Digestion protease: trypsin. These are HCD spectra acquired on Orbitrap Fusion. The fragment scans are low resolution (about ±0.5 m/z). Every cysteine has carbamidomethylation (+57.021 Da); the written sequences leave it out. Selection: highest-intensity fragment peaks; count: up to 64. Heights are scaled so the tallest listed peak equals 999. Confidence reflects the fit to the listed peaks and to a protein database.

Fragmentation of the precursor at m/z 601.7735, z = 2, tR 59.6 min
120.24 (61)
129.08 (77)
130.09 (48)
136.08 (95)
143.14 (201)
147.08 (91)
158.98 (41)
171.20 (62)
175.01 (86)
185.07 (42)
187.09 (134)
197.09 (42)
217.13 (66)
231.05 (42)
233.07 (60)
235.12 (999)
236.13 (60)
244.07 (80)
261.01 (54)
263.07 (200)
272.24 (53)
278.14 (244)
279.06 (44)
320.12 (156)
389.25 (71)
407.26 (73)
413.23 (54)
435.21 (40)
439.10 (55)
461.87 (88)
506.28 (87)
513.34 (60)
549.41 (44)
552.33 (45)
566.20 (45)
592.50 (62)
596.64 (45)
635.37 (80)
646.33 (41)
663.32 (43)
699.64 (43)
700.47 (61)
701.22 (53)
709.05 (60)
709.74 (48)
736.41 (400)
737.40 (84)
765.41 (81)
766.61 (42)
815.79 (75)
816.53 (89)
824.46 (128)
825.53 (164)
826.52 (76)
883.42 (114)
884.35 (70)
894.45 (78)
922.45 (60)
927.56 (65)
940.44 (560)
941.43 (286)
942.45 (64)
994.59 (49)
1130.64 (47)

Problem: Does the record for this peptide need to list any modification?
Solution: The answer is no.

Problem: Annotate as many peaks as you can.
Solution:
147.08 y1
278.14 y2
407.26 y3
506.28 y4
635.37 y5
736.41 y6
883.42 y7
940.44 y8
263.07 b2
320.12 b3
129.08 y1-H2O
389.25 y3-H2O
922.45 y8-H2O
461.87 y8-H2O²⁺
235.12 a2
439.10 a4
737.40 y6+i
884.35 y7+i
941.43 y8+i

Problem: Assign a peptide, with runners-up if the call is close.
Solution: DFGFTEVEMK
Estimated probability: 99%

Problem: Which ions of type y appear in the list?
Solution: y1, y2, y3, y4, y5, y6, y7 and y8.

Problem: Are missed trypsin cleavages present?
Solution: Missed sites: 0.

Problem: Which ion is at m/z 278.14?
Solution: What appears at m/z 278.14 is y2, namely the last 2 residues (MK), charge 1+.

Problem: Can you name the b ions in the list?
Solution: b2 and b3.